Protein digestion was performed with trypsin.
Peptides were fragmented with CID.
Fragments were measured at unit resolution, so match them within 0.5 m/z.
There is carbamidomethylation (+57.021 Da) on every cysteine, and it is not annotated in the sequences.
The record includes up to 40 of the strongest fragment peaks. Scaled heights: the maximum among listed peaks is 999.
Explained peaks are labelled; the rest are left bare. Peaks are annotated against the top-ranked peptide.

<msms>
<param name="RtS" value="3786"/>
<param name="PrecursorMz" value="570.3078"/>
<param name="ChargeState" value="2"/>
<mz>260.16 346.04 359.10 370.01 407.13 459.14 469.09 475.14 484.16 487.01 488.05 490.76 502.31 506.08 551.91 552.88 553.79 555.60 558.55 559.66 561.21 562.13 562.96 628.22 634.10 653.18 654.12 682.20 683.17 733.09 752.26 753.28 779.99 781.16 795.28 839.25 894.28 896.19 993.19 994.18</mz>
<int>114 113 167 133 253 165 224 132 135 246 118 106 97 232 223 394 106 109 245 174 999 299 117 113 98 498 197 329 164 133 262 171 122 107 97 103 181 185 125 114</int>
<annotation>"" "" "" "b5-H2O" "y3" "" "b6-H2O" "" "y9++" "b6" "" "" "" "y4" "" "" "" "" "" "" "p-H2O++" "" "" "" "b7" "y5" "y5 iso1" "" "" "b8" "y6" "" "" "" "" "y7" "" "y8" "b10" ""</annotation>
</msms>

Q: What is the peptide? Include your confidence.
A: GDAGSVFVFIK
Reliability: 99%

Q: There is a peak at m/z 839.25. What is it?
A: At m/z 839.25 the ion is y7, which denotes the last 7 residues (SVFVFIK), charge 1+.